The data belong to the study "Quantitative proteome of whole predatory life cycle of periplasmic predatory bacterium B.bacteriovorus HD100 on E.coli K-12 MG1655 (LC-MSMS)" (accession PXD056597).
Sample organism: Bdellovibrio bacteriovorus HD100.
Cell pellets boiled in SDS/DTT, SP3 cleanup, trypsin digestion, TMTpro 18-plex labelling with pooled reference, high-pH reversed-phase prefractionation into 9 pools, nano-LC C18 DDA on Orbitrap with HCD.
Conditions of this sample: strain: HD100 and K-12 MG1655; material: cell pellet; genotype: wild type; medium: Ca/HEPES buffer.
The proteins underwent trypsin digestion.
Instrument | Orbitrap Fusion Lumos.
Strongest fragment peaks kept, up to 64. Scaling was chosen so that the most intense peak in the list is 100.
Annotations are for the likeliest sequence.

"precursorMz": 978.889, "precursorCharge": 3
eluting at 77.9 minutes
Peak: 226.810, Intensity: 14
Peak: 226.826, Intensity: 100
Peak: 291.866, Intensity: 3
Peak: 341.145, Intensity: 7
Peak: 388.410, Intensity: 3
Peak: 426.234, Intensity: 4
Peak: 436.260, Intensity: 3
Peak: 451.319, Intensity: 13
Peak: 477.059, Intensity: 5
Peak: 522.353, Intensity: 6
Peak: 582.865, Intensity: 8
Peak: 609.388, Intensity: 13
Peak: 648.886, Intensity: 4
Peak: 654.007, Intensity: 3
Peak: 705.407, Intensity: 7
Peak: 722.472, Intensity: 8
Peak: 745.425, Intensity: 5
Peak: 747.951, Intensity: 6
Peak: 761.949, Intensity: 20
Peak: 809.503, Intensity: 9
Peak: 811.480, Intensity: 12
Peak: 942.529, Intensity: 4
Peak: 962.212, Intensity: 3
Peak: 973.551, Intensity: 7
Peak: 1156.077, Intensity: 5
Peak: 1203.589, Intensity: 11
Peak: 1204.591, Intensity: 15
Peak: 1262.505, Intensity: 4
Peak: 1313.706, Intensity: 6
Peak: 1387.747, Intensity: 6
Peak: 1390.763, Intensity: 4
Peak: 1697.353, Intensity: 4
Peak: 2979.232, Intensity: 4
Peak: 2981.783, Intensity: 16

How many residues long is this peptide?
Its length is 19 residues.

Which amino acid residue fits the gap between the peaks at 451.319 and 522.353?
The interval measures 71.034 and matches alanine (A), residue mass 71.037.

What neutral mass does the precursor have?
The expression (m/z − 1.00728) × 3 evaluates to 2933.645 Da.

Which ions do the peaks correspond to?
451.32: y1; 522.35: y2; 582.87: b5^2+; 609.39: y3; 705.41: b8^2+; 722.47: y4; 761.95: b9^2+; 809.50: y5; 811.48: b10^2+; 942.53: b12^2+; 1313.71: y9

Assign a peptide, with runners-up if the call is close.
1. (tmtpro)-GK(tmtpro)QLEMGGLVFDNQSLSAK(tmtpro) (very strong)

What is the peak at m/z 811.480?
m/z 811.480 represents b10^2+, namely the first 10 residues (GKQLEMGGLV), charge 2+.

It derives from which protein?
Uncharacterized protein (Bd0498, Q6MQH0), residues 79 to 97.

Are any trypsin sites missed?
The enzyme failed to cut after K2, giving a count of 1.